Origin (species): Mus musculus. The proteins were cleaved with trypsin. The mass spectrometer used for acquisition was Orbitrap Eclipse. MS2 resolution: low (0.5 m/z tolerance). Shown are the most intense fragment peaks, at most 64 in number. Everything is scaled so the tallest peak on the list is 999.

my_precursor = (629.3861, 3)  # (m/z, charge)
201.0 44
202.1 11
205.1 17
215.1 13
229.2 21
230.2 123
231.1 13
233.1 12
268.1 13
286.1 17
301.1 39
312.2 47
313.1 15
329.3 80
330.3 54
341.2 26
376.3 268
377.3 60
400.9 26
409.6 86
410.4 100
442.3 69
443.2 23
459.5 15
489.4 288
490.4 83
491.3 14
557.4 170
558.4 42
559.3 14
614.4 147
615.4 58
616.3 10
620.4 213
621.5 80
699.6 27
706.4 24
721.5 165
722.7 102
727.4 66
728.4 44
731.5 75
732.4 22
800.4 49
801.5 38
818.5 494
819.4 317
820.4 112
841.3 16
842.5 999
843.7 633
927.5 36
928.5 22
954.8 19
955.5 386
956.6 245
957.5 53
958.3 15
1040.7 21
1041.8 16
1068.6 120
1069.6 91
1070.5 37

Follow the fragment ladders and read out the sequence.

Precursor (3+) at m/z 629.3861: neutral mass 1885.136 Da.

y ions, from the C-terminus, starting at water plus a proton (19.018):
y1 376.3: +357.3 = K(+229.16)
y2 489.4: +113.1 = L/I
y3 620.4: +131.0 = M
y4 721.5: +101.1 = T
y5 818.5: +97.0 = P
Mass difference, last y ion to MH+: 1067.6 = residues not identified by this step

Series: b; read from: N-terminus; start: a proton (1.007):
b1 329.3: +328.3 = V with the terminal +229.16
b2 442.3: +113.0 = L/I
b3 557.4: +115.1 = D
b4 614.4: +57.0 = G
b5 727.4: +113.0 = L/I
b6 842.5: +115.1 = D
b7 955.5: +113.0 = L/I
b8 1068.6: +113.1 = L/I

The match is the peptide (+229.16)-VIDGLDLLPTMLK(+229.16). Its calculated mass is 1885.136 Da. Telling L from I takes more than these masses.

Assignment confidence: 99%
Interpreted peaks: 376.3 y1 | 489.4 y2 | 620.4 y3 | 721.5 y4 | 818.5 y5 | 409.6 y5 2+ | 329.3 b1 | 442.3 b2 | 557.4 b3 | 614.4 b4 | 727.4 b5 | 842.5 b6 | 955.5 b7 | 1068.6 b8 | 800.4 y5-H2O | 301.1 a1 | 377.3 y1 13C | 443.2 b2 13C | 490.4 y2 13C | 558.4 b3 13C | 615.4 b4 13C | 621.5 y3 13C | 819.4 y5 13C | 956.6 b7 13C | 1069.6 b8 13C